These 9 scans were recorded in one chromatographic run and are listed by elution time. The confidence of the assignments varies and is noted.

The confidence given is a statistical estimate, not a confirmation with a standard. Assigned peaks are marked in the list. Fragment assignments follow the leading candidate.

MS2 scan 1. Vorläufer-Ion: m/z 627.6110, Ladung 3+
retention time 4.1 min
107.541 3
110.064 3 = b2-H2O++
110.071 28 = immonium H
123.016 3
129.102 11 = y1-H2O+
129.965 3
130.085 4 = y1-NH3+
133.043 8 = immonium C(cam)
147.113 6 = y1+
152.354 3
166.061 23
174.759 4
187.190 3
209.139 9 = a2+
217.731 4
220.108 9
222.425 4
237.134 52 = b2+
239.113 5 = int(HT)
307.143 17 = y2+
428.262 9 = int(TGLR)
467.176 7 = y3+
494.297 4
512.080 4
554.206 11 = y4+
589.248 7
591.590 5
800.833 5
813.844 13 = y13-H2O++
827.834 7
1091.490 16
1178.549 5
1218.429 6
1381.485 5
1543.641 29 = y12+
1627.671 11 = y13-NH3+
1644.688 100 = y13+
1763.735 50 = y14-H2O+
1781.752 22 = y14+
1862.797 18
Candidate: VHTGLRPYQC(+57.02)DSC(+57.02)C(+57.02)K
Confidence in the match: high

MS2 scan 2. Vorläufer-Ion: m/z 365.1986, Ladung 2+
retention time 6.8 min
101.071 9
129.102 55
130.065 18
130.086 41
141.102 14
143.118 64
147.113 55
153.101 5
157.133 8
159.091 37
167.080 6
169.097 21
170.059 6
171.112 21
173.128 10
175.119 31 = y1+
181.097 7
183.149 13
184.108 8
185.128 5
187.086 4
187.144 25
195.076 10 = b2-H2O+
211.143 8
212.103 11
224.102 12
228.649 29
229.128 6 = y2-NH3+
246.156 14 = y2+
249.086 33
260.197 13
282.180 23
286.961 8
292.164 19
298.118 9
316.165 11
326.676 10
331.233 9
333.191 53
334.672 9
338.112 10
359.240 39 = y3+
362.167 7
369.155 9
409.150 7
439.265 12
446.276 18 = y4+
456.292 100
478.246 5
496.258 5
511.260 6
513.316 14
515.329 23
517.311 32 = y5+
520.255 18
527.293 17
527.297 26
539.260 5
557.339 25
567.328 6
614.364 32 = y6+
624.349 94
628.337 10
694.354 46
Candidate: DPASLAR
Confidence in the match: high

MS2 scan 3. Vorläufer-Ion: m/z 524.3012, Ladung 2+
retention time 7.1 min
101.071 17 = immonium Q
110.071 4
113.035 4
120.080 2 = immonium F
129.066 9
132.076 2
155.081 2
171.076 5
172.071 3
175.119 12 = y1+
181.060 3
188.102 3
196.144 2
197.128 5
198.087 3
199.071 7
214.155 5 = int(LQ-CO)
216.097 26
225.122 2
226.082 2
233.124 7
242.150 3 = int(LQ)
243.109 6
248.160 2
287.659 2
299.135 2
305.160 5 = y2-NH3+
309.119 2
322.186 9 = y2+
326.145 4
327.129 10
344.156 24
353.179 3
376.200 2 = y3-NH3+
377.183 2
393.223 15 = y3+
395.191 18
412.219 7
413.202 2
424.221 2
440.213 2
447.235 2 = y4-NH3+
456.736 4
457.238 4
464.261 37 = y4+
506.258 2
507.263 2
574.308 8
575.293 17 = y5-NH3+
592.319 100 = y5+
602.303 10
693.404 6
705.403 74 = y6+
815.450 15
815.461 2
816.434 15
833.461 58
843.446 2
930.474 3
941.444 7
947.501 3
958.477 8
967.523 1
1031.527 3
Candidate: AATVLQAAFR
Confidence in the match: high

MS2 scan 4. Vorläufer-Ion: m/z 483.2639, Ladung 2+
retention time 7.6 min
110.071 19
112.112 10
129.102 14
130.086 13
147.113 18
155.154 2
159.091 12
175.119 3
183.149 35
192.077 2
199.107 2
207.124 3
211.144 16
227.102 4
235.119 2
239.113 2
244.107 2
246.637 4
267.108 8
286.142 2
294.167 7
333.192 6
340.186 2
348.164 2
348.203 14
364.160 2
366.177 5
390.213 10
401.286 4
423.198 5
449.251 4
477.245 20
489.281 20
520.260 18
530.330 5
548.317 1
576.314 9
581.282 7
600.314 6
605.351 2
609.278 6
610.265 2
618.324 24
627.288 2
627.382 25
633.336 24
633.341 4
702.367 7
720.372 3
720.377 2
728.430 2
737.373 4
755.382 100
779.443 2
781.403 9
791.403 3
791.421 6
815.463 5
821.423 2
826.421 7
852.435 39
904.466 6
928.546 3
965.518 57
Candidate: unidentified

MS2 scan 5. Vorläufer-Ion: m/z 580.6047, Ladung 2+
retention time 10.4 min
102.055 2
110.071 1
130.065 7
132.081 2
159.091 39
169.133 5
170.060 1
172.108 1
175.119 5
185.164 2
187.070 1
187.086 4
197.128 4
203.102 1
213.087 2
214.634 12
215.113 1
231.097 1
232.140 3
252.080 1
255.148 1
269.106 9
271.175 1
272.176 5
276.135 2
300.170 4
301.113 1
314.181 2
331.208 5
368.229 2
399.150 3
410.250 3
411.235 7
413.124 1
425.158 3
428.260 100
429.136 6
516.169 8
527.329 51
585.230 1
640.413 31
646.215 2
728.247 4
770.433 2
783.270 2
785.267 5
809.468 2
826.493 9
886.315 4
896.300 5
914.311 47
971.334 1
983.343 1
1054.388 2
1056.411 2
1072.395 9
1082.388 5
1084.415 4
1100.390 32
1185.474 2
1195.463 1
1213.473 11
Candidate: not identified
Part of the spectrum fits: MHC(+57.02)SPDGEWLVPVGR, 3+, precursor 580.60. Ions: 175.12 y1+, 232.14 y2+, 269.11 b2+, 331.21 y3+, 428.26 y4+, 429.14 b3+, 516.17 b4+, 527.33 y5+, 640.41 y6+, 728.25 b6+, 785.27 b7+, 826.49 y7+, 914.31 b8+, 1100.39 b9+, 1213.47 b10+

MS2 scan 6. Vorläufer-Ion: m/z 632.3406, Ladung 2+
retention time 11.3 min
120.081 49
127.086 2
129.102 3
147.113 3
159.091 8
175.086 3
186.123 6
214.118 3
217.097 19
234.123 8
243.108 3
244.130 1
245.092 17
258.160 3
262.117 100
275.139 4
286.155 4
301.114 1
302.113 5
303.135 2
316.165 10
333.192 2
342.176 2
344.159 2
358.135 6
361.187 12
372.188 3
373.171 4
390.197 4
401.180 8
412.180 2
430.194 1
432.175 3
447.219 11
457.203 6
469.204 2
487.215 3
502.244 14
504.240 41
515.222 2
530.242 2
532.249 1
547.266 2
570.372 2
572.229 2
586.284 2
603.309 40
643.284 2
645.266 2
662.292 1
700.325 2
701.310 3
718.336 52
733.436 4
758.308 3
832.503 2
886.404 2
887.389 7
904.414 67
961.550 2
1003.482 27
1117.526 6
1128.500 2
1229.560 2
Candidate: no confident match

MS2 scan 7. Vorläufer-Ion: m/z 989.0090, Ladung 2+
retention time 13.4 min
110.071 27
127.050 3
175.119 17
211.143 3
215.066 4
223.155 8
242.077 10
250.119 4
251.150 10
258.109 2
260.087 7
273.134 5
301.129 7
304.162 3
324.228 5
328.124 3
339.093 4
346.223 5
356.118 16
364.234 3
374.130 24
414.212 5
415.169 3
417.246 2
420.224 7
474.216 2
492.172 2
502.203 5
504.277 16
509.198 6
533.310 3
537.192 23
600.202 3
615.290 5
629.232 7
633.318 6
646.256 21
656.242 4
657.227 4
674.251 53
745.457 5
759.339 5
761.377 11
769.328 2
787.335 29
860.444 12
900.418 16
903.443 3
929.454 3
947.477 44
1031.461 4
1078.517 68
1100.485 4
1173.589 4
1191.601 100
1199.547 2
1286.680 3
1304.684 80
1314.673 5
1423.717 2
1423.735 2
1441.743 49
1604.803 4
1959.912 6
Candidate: no confident match

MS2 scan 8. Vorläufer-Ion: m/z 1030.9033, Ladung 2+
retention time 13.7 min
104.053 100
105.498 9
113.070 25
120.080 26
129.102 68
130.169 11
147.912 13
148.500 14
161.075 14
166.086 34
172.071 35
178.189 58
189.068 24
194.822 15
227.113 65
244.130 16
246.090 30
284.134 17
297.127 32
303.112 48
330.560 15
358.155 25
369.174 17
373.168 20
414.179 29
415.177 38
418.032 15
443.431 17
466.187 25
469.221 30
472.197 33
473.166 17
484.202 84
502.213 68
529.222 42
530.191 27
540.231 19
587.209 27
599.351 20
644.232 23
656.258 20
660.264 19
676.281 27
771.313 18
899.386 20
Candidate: not identified

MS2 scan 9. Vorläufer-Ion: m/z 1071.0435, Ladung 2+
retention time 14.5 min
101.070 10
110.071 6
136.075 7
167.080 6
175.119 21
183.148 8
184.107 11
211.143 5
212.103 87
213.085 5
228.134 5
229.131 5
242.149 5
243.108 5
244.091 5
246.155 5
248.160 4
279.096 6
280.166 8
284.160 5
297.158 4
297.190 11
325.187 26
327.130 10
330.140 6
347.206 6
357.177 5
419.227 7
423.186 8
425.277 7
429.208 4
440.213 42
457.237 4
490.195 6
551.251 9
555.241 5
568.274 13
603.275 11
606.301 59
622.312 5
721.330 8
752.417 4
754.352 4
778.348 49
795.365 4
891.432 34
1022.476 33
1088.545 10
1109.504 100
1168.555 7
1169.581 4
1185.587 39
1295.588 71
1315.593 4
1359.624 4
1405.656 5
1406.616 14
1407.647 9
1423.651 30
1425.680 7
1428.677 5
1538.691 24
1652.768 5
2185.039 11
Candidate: unidentified
Part of the spectrum fits: YDPNIDQWSMLGDMQTAR, 2+, precursor 1070.98. Ions: 175.12 y1+, 246.16 y2+, 279.10 b2+, 347.21 y3+, 490.20 b4+, 603.28 b5+, 606.30 y5+, 721.33 y6+, 778.35 y7+, 891.43 y8+, 1022.48 y9+, 1109.50 y10+, 1295.59 y11+, 1423.65 y12+

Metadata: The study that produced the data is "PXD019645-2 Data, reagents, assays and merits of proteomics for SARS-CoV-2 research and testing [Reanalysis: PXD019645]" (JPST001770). For digestion, trypsin was used. Mass spectrometer used: Orbitrap Fusion Lumos.